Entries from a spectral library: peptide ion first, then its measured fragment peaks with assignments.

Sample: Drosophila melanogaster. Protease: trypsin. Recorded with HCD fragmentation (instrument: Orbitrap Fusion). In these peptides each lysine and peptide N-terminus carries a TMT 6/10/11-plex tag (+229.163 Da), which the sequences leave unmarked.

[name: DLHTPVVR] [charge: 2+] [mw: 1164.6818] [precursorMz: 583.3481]
M/Z          I            assignment
142.098      5
156.123      3
158.093      10           y_1-17
158.136      3
159.133      4
169.134      23           PV-28 internal
175.119      90           y_1
176.160      3
186.153      3
188.160      5
197.129      23           PV internal
199.108      3            TP internal
214.155      5
230.170      29           whole tag
239.114      9            HT internal
247.197      4
248.181      5
251.150      10           LH internal
257.161      21           y_2-17
273.213      20
274.188      10           y_2
284.176      13
296.197      10           PVV internal
298.174      27           TPV internal
313.224      3
325.695      8
326.685      25
334.700      5
339.692      13           b_4-18^2+
345.197      100          b_1
345.706      3            y_6-18^2+
348.698      30           b_4^2+
352.198      9            LHT internal
356.229      3            y_3-17
374.221      9
375.211      35
388.219      17           b_5-18^2+
397.224      14           b_5^2+
410.276      5
410.748      5
423.756      12
424.745      3
430.287      28           a_2
432.761      10
437.753      12           b_6-18^2+
446.758      20           b_6^2+
453.282      31           y_4-17
458.282      56           b_2
470.309      47           y_4
473.290      3
487.288      3            b_7-18^2+
496.293      3            b_7^2+
510.304      3
520.252      3
523.261      3
527.331      11
538.263      4
539.262      4
541.271      5
551.351      3
553.350      4            y_5-18
554.330      7            y_5-17
561.336      28
565.830      3
567.346      26           a_3
571.357      26           y_5
574.344      19           precursor-18^2+
575.337      3
595.341      64           b_3
613.352      3
650.383      3
652.363      38
652.398      7
664.390      5
668.394      14           a_4
678.378      14           b_4-18
690.406      4            y_6-18
691.386      3            y_6-17
696.389      49           b_4
708.416      34           y_6
749.416      5
775.432      3            b_5-18
777.474      12
793.441      4            b_5
803.490      4            y_7-18
821.501      97           y_7
864.516      8            a_6
892.510      16           b_6
919.501      4
936.528      17
963.538      4
963.585      3            a_7
964.539      6
966.546      7
990.543      5
991.581      5            b_7
993.550      6
1007.565     37
1008.565     58
1010.572     58
END
Conf.: 99%

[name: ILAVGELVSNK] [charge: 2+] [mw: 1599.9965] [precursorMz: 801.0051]
M/Z          I            assignment
120.081      17
136.076      6
169.134      2
173.150      3
175.119      9
176.160      6
186.153      3
187.071      3
188.160      5
197.128      2
199.108      2
229.167      3
230.170      100          whole tag
232.140      8
233.128      5
248.181      10
258.108      2
273.212      3
286.121      3
304.194      3
313.244      3
314.117      2
315.259      22           a_1
317.202      2
329.239      2
330.269      2
331.218      2
343.254      36           b_1
345.224      3
359.212      2
376.275      35           y_1
377.238      2
386.296      3
414.291      25
433.297      7
447.313      3
456.338      9            b_2
458.281      4
460.251      4
463.307      23
473.327      3
487.307      2
489.359      3
490.319      2            y_2
499.381      4            a_3
505.318      7
527.375      24           b_3
530.350      5
562.376      12
563.302      4
577.350      7            y_3
592.296      2
605.350      2
606.775      12
618.403      3
626.443      5            b_4
628.423      4
638.775      7
656.418      26
667.837      3
675.460      4
676.419      3            y_4
693.380      3
701.439      3
705.380      3
705.434      2
727.455      18
732.482      14
764.406      4
770.497      2
784.513      2            a_6
789.503      3            y_5
792.001      3            precursor-18^2+
798.492      17
803.519      15
812.508      5            b_6
834.850      3
869.529      10
874.555      11
925.594      3            b_7
926.550      12
927.468      4
927.885      2
945.593      13
975.567      7            y_7
991.496      5
1011.639     3
1024.520     17
1024.656     2            b_8
1039.635     9
1074.635     11           y_8
1138.702     5
1145.672     3            y_9
1187.718     6
1225.735     2            b_10
1258.756     13           y_10
1371.840     2
1442.878     6
1443.878     11
1445.883     8
END
Conf.: 99%

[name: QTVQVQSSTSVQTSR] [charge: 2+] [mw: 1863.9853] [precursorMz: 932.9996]
M/Z          I            assignment
158.092      8            y_1-17
171.077      3
173.128      4
173.150      5
175.119      28           y_1
175.156      4
176.160      9
186.153      5
188.160      8
212.103      4            QT-18 internal
228.134      12           VQ internal
230.113      4            QT internal
230.170      84           whole tag
245.124      7            y_2-17
247.197      11
248.181      3
258.108      3
262.151      12           y_2
315.166      4            VQS internal
329.182      9            TVQ internal
330.234      46           a_1
339.166      3
343.705      4
346.172      8            y_3-17
356.192      5            QVQ internal
358.229      92           b_1
363.198      9            y_3
393.239      8
415.250      17
426.198      4
431.281      20           a_2
441.266      11           b_2-18
456.220      7
457.269      4
459.276      81           b_2
474.231      9            y_4-17
486.324      5
491.257      15           y_4
491.779      3
500.785      10
512.338      3
514.318      11
530.350      21           a_3
535.295      3
540.334      13           b_3-18
558.345      62           b_3
575.371      9
590.326      8            y_5
658.408      15           a_4
669.376      4            b_4-17
677.357      12           y_6
685.398      3
686.403      100          b_4
757.477      9            a_5
778.405      11           y_7
785.472      53           b_5
802.499      5
865.438      17           y_8
885.537      4            a_6
896.507      3            b_6-17
902.478      5
910.987      17
913.531      32           b_6
917.994      6
923.995      18           precursor-18^2+
924.490      36           precursor-17^2+
952.469      35           y_9
1000.562     12           b_7
1036.500     3
1062.517     7            y_10-18
1063.503     10           y_10-17
1069.583     5            b_8-18
1080.527     53           y_10
1087.593     6            b_8
1135.572     3
1170.631     5            b_9-18
1179.596     44           y_11
1188.643     4            b_9
1257.663     10           b_10-18
1263.627     4
1275.672     6            b_10
1289.646     9            y_12-18
1290.630     13           y_12-17
1307.654     53           y_12
1356.731     6            b_11-18
1374.743     4            b_11
1388.713     3            y_13-18
1406.723     30           y_13
1463.745     7
1489.757     5            y_14-18
1507.770     46           y_14
1617.814     4
1618.808     5
1635.828     14
1663.836     7
1665.846     5
1689.850     10
1690.847     11
1706.865     24
1707.866     55
END
Conf.: 99%

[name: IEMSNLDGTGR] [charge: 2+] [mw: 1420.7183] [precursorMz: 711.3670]
M/Z          I            assignment
120.081      2
136.076      5
158.093      7            y_1-17
159.076      1            GT internal
172.108      2
173.150      2
175.119      15           y_1
175.156      2
176.160      2
186.153      3
188.160      3
198.087      2
212.103      2
215.114      7            y_2-17
229.167      1
230.170      48           whole tag
232.140      3            y_2
248.181      3
273.212      1
288.203      2
301.207      2
301.244      2
311.146      2
315.259      14           a_1
316.161      3            y_3-17
329.239      2
333.188      2            y_3
343.254      15           b_1
344.213      1
346.183      3
355.172      3
372.199      4            y_4-18
373.183      6            y_4-17
376.276      6
390.209      100          y_4
400.161      1
416.189      2
433.297      1
444.302      5            a_2
459.231      6
470.200      1
472.297      20           b_2
487.226      7            y_5-18
488.210      6            y_5-17
505.237      19           y_5
527.302      1
532.275      2
541.318      5
557.240      2
575.315      1
575.343      2            a_3
603.312      5
603.338      10           b_3
605.317      5
618.321      2            y_6
662.375      2            a_4
672.360      2            b_4-18
676.383      1
690.005      2
690.337      2
690.370      9            b_4
702.362      3            precursor-18^2+
703.385      1
707.396      2
715.346      3
732.364      2            y_7
752.415      3
775.383      1
775.451      2
776.419      5            a_5
780.863      1
786.401      3            b_5-18
790.415      4
803.412      1
804.413      22           b_5
816.412      4
819.396      4            y_8
889.502      4            a_6
917.497      9            b_6
935.507      4
950.437      7            y_9
1015.498     2            b_7-17
1032.524     24           b_7
1061.467     2            y_10-18
1079.479     9            y_10
1089.503     2
1089.549     1            b_8
1090.503     2
1192.563     3
1203.595     1
1246.578     1
1248.586     2
1249.586     2
1263.599     4
1263.676     1
1264.599     6
1264.677     2
1265.600     7
1266.607     14
1266.681     1
END
Conf.: 99%